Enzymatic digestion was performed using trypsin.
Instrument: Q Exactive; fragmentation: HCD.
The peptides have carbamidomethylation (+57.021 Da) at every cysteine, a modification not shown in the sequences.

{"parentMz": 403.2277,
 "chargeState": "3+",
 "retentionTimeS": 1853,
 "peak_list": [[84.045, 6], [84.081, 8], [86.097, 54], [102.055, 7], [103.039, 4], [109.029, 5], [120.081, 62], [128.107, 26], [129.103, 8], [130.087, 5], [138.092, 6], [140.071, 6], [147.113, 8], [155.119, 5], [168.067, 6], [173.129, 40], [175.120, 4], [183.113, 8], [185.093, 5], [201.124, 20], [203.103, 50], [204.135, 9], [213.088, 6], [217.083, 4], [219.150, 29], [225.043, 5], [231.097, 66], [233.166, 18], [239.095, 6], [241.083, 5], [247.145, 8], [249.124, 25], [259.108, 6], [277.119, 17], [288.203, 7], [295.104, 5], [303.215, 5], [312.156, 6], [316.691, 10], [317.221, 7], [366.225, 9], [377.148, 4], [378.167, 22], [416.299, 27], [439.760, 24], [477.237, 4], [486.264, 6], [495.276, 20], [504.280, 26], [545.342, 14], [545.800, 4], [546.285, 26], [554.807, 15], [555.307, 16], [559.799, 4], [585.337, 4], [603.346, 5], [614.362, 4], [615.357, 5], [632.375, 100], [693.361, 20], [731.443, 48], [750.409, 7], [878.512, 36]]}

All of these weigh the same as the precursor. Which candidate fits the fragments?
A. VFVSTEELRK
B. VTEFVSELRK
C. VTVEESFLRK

Choice B, VTEFVSELRK.

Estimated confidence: 0.99
Peak identities: 84.045 imm(E-H2O); 84.081 imm(K-NH3); 86.097 imm(L/I); 102.055 imm(E); 120.081 imm(F); 129.103 y1-H2O; 130.087 y1-NH3; 147.113 y1; 173.129 a2; 183.113 b2-H2O; 201.124 b2; 203.103 internal TE-CO; 213.088 internal TE-H2O; 217.083 internal SE; 219.150 internal FV-CO; 231.097 internal TE; 247.145 internal FV; 249.124 internal EF-CO; 259.108 internal EF-H2O; 277.119 internal EF; 303.215 y2; 312.156 b3-H2O; 316.691 y5^2+; 366.225 y6^2+; 378.167 internal TEF; 416.299 y3; 439.760 y7^2+; 477.237 b4; 495.276 y8-H2O^2+; 504.280 y8^2+; 545.342 y4; 545.800 y9-H2O^2+; 554.807 y9^2+; 555.307 y9^2+ isotope; 614.362 y5-H2O; 632.375 y5; 731.443 y6; 878.512 y7